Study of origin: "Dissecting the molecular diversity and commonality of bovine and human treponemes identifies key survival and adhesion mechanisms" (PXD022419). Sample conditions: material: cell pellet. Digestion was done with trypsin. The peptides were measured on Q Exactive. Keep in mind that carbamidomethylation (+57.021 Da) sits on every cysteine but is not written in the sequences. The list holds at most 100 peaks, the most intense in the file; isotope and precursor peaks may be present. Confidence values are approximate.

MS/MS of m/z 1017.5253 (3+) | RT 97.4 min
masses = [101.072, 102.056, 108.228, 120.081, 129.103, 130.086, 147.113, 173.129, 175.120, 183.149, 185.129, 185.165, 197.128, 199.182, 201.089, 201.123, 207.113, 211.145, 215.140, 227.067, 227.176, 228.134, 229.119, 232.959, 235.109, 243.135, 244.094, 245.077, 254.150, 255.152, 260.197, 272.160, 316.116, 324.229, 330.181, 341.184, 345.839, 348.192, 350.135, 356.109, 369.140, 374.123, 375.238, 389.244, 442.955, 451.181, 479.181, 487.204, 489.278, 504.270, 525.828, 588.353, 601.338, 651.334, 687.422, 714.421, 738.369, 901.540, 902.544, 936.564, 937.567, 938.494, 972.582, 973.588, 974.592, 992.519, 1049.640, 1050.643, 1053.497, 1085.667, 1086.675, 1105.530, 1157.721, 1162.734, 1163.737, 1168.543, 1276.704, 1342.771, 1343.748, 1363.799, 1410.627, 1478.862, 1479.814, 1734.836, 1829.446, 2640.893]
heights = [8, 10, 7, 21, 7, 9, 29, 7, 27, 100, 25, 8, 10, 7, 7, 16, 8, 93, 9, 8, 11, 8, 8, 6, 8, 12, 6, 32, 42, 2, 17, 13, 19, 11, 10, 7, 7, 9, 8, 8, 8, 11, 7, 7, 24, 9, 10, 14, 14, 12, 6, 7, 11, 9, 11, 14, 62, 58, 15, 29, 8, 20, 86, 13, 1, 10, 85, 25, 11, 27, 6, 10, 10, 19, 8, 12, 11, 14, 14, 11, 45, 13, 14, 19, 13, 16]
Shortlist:
* GTLFSLLEEDIVPIINENDSISFDEIK, 90%
Modified residues: none
Chemical formula: C137H216N30O48
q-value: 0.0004
From protein: Glutamate 5-kinase (proB, A0A0B7GZ15)
Position in protein: 124-150
Precursor neutral mass: 3049.554 Da
Order not shown by the fragments: G1-L3, F4-D10, I11-I15, N16-N18, S20-I21
What each peak is: 102.056 imm E | 120.081 imm F | 129.103 y1-H2O | 130.086 y1-NH3 | 147.113 y1 | 254.150 b3-H2O | 255.152 b3-H2O iso1 | 260.197 y2 | 272.160 b3 | 324.229 int. PII | 330.181 int. LFS-H2O | 348.192 int. LFS | 350.135 int. SFD | 389.244 y3 | 487.204 int. LEED | 504.270 y4 | 601.338 b6-H2O | 651.334 y5 | 714.421 b7-H2O | 738.369 y6 | 938.494 y8 | 1053.497 y9 | 1105.530 b10 | 1410.627 y12
Apparently also in the isolation window: IAQSGRPLLIIAEDVEGEALATLVVNSLR/3 at m/z 1016.58, with 175.120 y1 | 185.129 b2 | 375.238 y3 | 489.278 y4 | 901.540 y8 | 936.564 b9 | 972.582 y9 | 1049.640 b10 | 1085.667 y10 | 1162.734 b11 | 1342.771 y13